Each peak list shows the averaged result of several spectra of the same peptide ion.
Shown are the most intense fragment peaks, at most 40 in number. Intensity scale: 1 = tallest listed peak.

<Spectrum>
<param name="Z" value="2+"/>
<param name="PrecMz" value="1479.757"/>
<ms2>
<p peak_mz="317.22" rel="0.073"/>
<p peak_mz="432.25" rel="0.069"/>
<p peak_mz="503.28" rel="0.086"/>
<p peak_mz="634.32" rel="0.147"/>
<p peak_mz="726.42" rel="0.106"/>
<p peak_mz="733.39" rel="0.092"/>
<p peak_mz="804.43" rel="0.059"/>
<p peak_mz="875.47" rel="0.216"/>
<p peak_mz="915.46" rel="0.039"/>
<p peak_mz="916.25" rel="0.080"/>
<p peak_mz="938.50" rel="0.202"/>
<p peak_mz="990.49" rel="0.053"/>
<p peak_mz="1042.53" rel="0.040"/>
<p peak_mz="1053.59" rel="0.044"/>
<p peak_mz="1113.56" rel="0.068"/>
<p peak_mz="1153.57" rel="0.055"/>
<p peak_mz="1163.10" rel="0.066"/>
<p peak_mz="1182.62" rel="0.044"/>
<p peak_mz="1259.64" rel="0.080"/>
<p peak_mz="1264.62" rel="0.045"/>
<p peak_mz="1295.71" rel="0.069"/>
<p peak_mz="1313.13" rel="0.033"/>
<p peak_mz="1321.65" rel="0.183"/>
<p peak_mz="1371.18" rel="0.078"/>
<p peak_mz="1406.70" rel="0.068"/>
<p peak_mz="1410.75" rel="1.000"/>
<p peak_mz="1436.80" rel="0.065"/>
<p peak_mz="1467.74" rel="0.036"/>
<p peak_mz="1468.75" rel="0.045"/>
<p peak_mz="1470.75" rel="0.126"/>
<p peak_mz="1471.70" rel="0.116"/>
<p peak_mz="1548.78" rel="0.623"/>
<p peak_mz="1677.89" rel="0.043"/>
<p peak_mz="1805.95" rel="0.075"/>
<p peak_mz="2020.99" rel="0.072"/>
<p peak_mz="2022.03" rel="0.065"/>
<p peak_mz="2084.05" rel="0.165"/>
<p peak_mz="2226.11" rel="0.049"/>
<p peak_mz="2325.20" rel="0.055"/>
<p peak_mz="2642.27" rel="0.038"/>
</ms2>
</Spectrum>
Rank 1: LAQEKRPDLMIDGPLQYDAAVMADVAK (firm, 99%)
Modifications: none; Formula: C129H212N34O41S2; Theoretical neutral mass: 2957.4991 Da; Explained intensity: 90%; Protein match: Phosphate acetyltransferase (pta, P0A9M8); Residues: 611-637; Species: Escherichia coli
Peak identities: y3 = 317.22, y4 = 432.25, y5 = 503.28, y6 = 634.32, y7 = 733.39, y8 = 804.43, y9 = 875.47, y10 = 990.49, y11 = 1153.57, y15 = 1548.78, y19 = 2020.99, b6 = 726.42, b8 = 938.50, b10 = 1182.62, b11 = 1295.71, b12 = 1410.75, b13 = 1467.74, b15 = 1677.89, b16 = 1805.95, b18 = 2084.05, b18^2+ = 1042.53, b20 = 2226.11, b20^2+ = 1113.56, b21 = 2325.20, b21^2+ = 1163.10, b24 = 2642.27, b24^2+ = 1321.65, b25^2+ = 1371.18, b26^2+ = 1406.70, b24-NH3^2+ = 1313.13, prec-H2O^2+ = 1470.75, b13 iso1 = 1468.75, y19 iso1 = 2022.03

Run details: The sample was obtained from Escherichia coli. These are HCD spectra.